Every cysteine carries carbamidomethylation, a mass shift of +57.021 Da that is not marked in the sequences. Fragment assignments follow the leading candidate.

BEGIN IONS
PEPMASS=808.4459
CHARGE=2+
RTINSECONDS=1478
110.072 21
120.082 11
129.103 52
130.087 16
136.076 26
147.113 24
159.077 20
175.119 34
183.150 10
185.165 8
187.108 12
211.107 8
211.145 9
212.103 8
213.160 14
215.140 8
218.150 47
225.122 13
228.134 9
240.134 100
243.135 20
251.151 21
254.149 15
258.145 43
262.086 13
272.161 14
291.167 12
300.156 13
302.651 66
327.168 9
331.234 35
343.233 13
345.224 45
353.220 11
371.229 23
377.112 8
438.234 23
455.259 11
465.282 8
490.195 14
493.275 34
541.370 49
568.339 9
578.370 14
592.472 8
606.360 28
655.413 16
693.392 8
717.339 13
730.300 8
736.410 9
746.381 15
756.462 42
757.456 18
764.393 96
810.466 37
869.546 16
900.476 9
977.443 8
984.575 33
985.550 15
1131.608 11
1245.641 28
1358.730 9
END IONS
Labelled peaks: y1+ +K (147.113), y2+ +A (218.150), y3+ +L (331.234), y5+ +PL (541.370), y6+ +N (655.413), y7+ +T (756.462), y8+ +L (869.546), y9+ +D (984.575), y10+ +M[Oxidation] (1131.608), y11+ +N (1245.641), y12+ +L (1358.730), b2+ +AS (159.077), b3+ +V (258.145), b4+ +L (371.229), y1-H2O+ (129.103), y1-NH3+ (130.087), b3-H2O+ (240.134), b4-H2O+ (353.220), a4+ (343.233), int(PL-CO) (183.150), int(VL-CO) (185.165), int(SV) (187.108), int(PL) (211.145), int(NP) (212.103), int(VL) (213.160), int(LT) (215.140), int(LN) (228.134), int(NM[Oxidation]) (262.086), int(NM[Oxidation]D) (377.112), int(LNM[Oxidation]D) (490.195)
Candidate: ASVLNM[Oxidation]DLTNPLLAK
Confidence: very high, 99%
Formula: C70H122N18O23S
Calculated monoisotopic mass: 1614.8651 Da
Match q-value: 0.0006
Protein match: Heparanase-like protein 1 (LOC100827936, I1IH66)
Location: 65-79
Neutral mass: 1614.877 Da
Stretches of unproven order: A1-S2, P11-L12

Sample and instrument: The analysed material came from Brachypodium distachyon. Sample details: material: leaf; health: healthy; extract: co-immunoprecipitation eluate, in-gel trypsin digest. The peptides come from proteins digested with trypsin. MS2 spectra: HCD, acquired on Q Exactive HF.